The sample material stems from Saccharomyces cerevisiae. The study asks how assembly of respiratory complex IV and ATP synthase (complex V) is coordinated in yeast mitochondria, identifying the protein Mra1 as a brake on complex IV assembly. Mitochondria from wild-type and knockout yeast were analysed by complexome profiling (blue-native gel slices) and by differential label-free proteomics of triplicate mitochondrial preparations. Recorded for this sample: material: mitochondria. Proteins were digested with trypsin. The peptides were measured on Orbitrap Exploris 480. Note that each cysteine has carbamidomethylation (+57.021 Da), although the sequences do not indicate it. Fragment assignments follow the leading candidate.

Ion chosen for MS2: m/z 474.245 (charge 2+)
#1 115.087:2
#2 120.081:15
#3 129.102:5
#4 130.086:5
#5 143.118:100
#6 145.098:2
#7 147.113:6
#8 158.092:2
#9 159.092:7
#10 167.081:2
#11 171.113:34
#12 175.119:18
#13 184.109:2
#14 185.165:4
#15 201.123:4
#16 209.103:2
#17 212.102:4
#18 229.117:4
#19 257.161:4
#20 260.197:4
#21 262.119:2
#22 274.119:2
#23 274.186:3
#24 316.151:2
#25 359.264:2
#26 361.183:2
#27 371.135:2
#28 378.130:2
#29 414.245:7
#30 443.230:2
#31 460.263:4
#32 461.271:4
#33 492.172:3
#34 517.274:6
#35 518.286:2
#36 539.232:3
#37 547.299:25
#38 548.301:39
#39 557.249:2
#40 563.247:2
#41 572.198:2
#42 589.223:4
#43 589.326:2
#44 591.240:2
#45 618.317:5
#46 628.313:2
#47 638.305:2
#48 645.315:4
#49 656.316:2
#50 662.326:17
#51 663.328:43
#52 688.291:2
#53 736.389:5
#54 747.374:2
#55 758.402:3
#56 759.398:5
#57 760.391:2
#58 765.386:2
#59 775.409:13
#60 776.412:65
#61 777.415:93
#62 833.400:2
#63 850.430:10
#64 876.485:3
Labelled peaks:
147.113 → y1
260.197 → y2
359.264 → y3
589.326 → y5
736.389 → y6
850.430 → y7
212.102 → b2
589.223 → b5
688.291 → b6
129.102 → y1-H2O
130.086 → y1-NH3
833.400 → y7-NH3
572.198 → b5-NH3
184.109 → a2
120.081 → imm(F)
Call: PNFDDVLK
Probability correct: 85%
Competing matches: n/a
Modified residues: none; Calculated mass: 946.4760 Da; Intensity explained: 11%; Bonds covered: 6 of 7; Protein: Cytochrome b-c1 complex subunit Rieske, mitochondrial (RIP1, P08067); Taxon: Saccharomyces cerevisiae; Stretches of unproven order: none